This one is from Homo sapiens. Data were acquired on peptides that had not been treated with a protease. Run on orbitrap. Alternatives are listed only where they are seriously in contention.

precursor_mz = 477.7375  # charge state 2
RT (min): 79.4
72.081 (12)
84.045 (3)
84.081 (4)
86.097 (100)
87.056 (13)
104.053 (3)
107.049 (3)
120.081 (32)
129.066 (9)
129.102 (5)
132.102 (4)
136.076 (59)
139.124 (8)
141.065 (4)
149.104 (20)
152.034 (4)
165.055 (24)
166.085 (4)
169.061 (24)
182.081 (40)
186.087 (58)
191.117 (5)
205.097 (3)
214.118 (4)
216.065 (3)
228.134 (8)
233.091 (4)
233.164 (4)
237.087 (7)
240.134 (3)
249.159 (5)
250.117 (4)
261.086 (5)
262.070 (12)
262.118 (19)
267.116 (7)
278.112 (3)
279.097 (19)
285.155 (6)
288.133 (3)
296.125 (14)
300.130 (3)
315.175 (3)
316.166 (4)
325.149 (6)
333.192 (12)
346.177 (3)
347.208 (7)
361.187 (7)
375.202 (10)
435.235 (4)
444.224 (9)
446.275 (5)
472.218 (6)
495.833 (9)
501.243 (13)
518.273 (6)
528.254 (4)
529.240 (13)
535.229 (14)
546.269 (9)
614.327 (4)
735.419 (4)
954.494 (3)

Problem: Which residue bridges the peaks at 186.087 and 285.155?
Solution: Subtraction gives 99.068, which matches the residue mass of valine (V) (99.068).

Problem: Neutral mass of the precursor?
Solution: Taking the proton mass 1.00728 off the m/z and then multiplying by 2 gives 953.460 Da.

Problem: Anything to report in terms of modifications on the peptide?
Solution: No, none.

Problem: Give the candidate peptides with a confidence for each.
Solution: GQVGGFINY 0.98

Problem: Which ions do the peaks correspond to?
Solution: 72.08 is V immonium, 84.05 is Q-17 immonium, 86.10 is L/I immonium, 87.06 is N immonium, 120.08 is F immonium, 136.08 is Y immonium, 169.06 is b2-17, 182.08 is y1, 186.09 is b2, 205.10 is int. GF, 214.12 is int. VGG, 228.13 is int. QV, 262.12 is int. GGF, 278.11 is y2-18, 279.10 is y2-17, 285.16 is b3, 296.13 is y2, 325.15 is b4-17, 361.19 is int. VGGF, 375.20 is int. FIN, 518.27 is a6, 528.25 is b6-18, 529.24 is b6-17, 546.27 is b6